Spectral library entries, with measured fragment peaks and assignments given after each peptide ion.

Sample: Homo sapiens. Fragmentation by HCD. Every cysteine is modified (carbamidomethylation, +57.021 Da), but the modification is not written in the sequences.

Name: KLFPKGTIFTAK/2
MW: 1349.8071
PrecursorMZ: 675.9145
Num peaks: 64
101.11 9 a1
110.07 3
120.08 33 immonium F
129.10 66 y1-H2O
130.09 8 y1-NH3
136.08 49
147.11 22 y1
150.06 3
173.13 2
199.18 2
217.13 2
218.15 13 y2
224.18 3 b2-H2O
226.16 6 int PK
227.10 3
229.12 2
231.15 22
233.13 2
233.17 3
235.14 20
242.19 7 b2
263.14 17
283.14 100
297.13 27
311.14 50
319.20 11 y3
329.15 3
338.07 2
344.18 18
354.22 2
361.26 9 a3
371.24 16 b3-H2O
373.23 3
389.26 30 b3
399.48 2
406.76 6
415.22 2
429.13 2
433.26 5 y8^2+
453.20 2
460.19 3
466.27 7 y4
481.79 11 y9^2+
488.29 2
497.31 3 int PKGTI
555.32 25 y10^2+
560.33 17
611.87 3 y11^2+
644.38 9 int PKGTIF
658.88 2
666.90 8 precursor-H2O^2+
728.82 2
729.39 2
737.42 16 y7
745.43 3
816.46 8
865.51 9 y8
944.55 7 y9-H2O
962.57 78 y9
1032.62 7 b9
1109.64 22 y10
1133.66 4 b10
1204.70 3 b11
1222.71 8 y11
Conf.: near certain

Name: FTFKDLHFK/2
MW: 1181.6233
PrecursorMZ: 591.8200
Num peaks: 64
110.07 11 immonium H
120.08 100 immonium F
120.09 4
129.10 75 y1-H2O
130.09 11 y1-NH3
132.10 5
133.09 4
136.08 16
143.12 8
147.11 28 y1
157.10 9
166.09 18
171.15 3
173.13 56
176.11 26
187.07 4
201.12 13
221.13 40 a2
228.13 12
231.11 14 b2-H2O
237.12 9
249.12 17 b2
258.11 5
276.17 8 y2-H2O
294.18 27 y2
299.21 10
319.11 13
327.20 20
355.07 3
357.19 4
373.12 4
398.28 4
418.14 4
431.24 19 y3
445.23 10 b7^2+
458.27 4
467.76 23 y7^2+
494.27 4 int KDLH
503.30 18
514.81 9
518.28 14 y8^2+
523.28 8
544.32 9 y4
582.81 14 precursor-H2O^2+
632.34 4
639.31 9 b5
641.34 13 y5-H2O
645.25 5
659.35 21 y5
694.41 3
745.42 14
787.45 22 y6
788.43 12
795.46 34
797.45 4
858.52 4
861.45 5
889.46 15 b7
915.53 37
934.51 28 y7
1028.61 9
1035.56 4 y8
1036.55 8
1055.54 4
Conf.: near certain

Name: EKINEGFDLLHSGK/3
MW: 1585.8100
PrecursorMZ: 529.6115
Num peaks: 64
102.06 13 a1
110.07 68 immonium H
120.08 87 immonium F
129.10 100 y1-H2O
129.11 5
130.09 21 y1-NH3
136.08 21
147.11 25 y1
166.06 5
167.09 10
175.12 10
177.10 9
183.11 10
195.09 23
199.18 4
200.14 9 int IN-CO
201.12 12
204.13 12 y2
214.62 9 y4^2+
216.10 10 int NE-CO
217.08 5
221.81 16
222.09 4
222.12 5
225.10 13 int HS
228.13 31 int IN
239.11 45
240.14 36 b2-H2O
244.09 10 int NE
251.15 13 int LH
270.18 9
291.17 52 y3
308.17 4
321.66 4
327.70 3 y6^2+
341.22 4
350.17 5
352.20 11
353.22 4 b3-H2O
371.23 7 b3
393.19 4
406.19 9
407.24 4
410.21 10 y4-H2O
428.22 42 y4
466.24 15
487.26 3 y9^2+
499.24 5
505.26 10
541.31 23 y5
551.33 4
579.33 26
623.32 3
642.32 4
654.39 10 y6
678.39 13
681.33 4
699.34 24
769.42 22 y7
777.47 4
812.42 17
911.50 16
916.46 4
973.51 10 y9
Conf.: near certain